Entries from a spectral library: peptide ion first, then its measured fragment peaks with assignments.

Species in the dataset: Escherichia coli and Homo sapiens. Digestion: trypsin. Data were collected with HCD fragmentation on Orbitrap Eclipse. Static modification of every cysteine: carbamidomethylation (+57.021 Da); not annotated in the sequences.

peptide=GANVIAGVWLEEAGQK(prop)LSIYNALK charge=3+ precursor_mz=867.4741
110.071; 191 | 120.081; 435 | 129.102; 520 y1-H2O
136.076; 509 imm(Y) | 140.107; 999 | 147.113; 456 y1
159.092; 376 imm(W) | 169.097; 175 | 175.119; 290
181.544; 603 | 181.554; 941 | 197.129; 241
201.123; 314 | 213.160; 210 | 217.082; 223
227.103; 176 | 229.118; 195 | 235.108; 178
242.113; 182 | 242.150; 340 internal IAG | 243.109; 700 b3
246.091; 176 | 272.176; 341 | 297.156; 200
300.172; 209 | 314.182; 498 a4 | 342.177; 647 b4
370.208; 203 internal GQK(prop) | 410.239; 245 | 438.236; 257 b5-NH3
445.278; 285 y4 | 455.261; 305 b5 | 461.247; 315
608.344; 429 y5 | 682.387; 325 b8 | 721.424; 174 y6
728.374; 203 | 747.860; 228 | 768.097; 380
786.385; 216 | 808.458; 887 y7 | 825.911; 420
827.460; 396 | 838.454; 220 | 852.435; 426
896.944; 267 | 897.449; 407 | 921.542; 784 y8
930.476; 324 | 946.474; 299 | 961.505; 240
1089.037; 189 | 1091.514; 233 | 1105.661; 392 y9
1112.609; 182 | 1191.583; 219 | 1223.652; 179
1290.738; 497 y11 | 1355.693; 189 | 1362.785; 216
1490.825; 199 y13 | 1550.839; 180 | 1619.859; 298 y14
1620.888; 264
Assignment confidence: 90%

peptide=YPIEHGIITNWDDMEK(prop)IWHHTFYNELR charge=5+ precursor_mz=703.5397
120.081; 100 imm(F) | 130.065; 224 | 136.076; 999 imm(Y)
140.107; 220 | 159.092; 648 imm(W) | 175.119; 145 y1
181.547; 122 | 201.124; 115 | 216.098; 121 internal TN
228.135; 186 | 229.119; 139 | 288.203; 223 y2
300.156; 102 | 303.178; 325 | 317.190; 100
357.178; 137 internal NEL | 398.722; 122 | 428.215; 146
541.300; 102 | 585.798; 111 | 604.307; 107
608.798; 114 y9++ | 654.325; 180 b11-NH3++ | 661.368; 177
694.353; 187 y5 | 701.837; 224 y10++ | 713.377; 154
748.895; 350 | 758.379; 157 y11++ | 758.880; 194 y11++ M+1
760.436; 205 | 777.865; 125 b13++ | 778.368; 141 b13++ M+1
784.414; 449 | 824.431; 127 | 833.411; 142
834.407; 163 | 834.653; 133 | 838.909; 103
839.159; 100 | 840.956; 312 | 841.451; 408
842.432; 115 | 850.440; 392 y12++ | 876.475; 303
876.976; 494 | 905.953; 135 y13-H2O++ | 914.961; 376 y13++
920.444; 358 | 923.498; 180 b8 | 940.996; 308
941.497; 474 | 942.474; 283 y7 | 975.526; 186
980.483; 185 y14++ | 1033.529; 190 | 1037.995; 347 y15++
1079.526; 390 y8 | 1095.508; 328 y16++ | 1138.588; 110 b10
1170.585; 132 | 1189.050; 102 | 1216.585; 184 y9
1402.663; 133 y10
Assignment confidence: 90%